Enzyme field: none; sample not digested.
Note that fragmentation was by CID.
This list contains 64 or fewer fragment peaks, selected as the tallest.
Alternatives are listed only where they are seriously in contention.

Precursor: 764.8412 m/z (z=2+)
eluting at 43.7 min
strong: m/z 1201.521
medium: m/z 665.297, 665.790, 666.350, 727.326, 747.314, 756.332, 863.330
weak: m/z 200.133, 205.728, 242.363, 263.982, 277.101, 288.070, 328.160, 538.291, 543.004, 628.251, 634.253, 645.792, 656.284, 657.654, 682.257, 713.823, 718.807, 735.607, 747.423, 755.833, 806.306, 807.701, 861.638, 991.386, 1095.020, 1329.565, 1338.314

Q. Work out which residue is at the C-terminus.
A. Glycine (G).

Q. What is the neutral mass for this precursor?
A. 1527.668 Da. Working: subtract the proton mass 1.00728 from the m/z, then multiply by 2.

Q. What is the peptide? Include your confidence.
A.
1. AQQPLQGGDHSGNYG: 0.99

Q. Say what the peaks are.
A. 634.253 (y6) | 806.306 (y8) | 863.330 (y9) | 991.386 (y10) | 1201.521 (y12) | 1329.565 (y13) | 665.297 (y13++) | 328.160 (b3) | 538.291 (b5) | 666.350 (b6) | 645.792 (b13++) | 727.326 (b14++) | 656.284 (y13-H2O++) | 718.807 (b14-NH3++) | 755.833 (prec-H2O++) | 756.332 (prec-NH3++)

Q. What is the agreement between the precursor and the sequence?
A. Calc. m/z 764.8424, error -1.6 ppm.

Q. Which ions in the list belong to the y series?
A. y6, y8, y9, y10, y12 and y13.

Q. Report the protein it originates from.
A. Heterogeneous nuclear ribonucleoprotein Q (SYNCRIP, O60506), residues 591 to 605.

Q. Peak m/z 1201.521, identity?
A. That peak, m/z 1201.521, is y12: the last 12 residues (PLQGGDHSGNYG), charge 1+.